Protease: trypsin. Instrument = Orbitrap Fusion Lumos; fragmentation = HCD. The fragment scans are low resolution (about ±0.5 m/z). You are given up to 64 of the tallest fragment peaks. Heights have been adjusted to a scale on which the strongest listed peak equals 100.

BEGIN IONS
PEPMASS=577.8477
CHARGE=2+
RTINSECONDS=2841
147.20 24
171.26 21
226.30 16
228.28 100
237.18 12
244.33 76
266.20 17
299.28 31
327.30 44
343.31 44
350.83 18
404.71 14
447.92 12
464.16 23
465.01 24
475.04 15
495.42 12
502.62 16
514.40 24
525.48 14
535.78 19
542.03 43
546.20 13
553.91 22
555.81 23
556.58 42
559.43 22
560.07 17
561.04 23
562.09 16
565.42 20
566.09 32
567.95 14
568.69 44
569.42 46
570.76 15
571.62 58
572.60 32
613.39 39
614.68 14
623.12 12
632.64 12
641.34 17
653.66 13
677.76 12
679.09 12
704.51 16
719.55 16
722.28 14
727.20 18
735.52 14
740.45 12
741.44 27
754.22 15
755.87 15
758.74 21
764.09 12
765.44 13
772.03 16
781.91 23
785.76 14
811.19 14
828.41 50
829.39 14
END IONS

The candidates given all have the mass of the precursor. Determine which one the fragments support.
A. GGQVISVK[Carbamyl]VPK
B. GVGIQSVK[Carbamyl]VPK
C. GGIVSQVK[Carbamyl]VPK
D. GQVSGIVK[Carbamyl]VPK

C - GGIVSQVK[Carbamyl]VPK.

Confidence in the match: 90%
Ion assignments:
228.28,b3
244.33,y2
828.41,y7
327.30,b4
568.69,precursor-H2O(2+)
343.31,y3
613.39,y5
299.28,a4
741.44,y6
147.20,y1
514.40,y4
641.34,b7
226.30,y2-H2O
829.39,y7 M+1